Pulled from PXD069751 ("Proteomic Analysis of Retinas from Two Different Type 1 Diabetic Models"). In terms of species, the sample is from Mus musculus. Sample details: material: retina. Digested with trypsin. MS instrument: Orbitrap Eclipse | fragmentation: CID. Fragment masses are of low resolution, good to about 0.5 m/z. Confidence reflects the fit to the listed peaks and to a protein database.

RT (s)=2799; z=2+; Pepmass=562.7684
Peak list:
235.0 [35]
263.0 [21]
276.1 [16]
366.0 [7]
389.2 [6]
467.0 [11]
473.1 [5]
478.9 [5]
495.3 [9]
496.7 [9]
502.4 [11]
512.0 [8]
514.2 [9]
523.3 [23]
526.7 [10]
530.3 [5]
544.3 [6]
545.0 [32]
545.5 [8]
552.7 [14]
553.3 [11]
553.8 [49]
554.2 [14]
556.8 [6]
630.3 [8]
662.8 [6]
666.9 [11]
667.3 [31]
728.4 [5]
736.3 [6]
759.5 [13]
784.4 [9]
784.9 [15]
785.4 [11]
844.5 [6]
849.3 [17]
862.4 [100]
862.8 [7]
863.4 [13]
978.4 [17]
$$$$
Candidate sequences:
1. DFCEQLLEK: 0.99
Molecular formula: C49H77N11O17S; Monoisotopic mass: 1123.5220 Da; Backbone bonds with an ion: 7 of 8; Species: Mus musculus; Neutral mass: 1123.522 Da
Fragment annotation:
a2	235.0
b2	263.0
y2	276.1
b3	366.0
y3	389.2
b4	495.3
y4	502.4
precursor-18^2	553.8
y5	630.3
b6	736.3
y6	759.5
y7-18	844.5
b7	849.3
y7	862.4
b8	978.4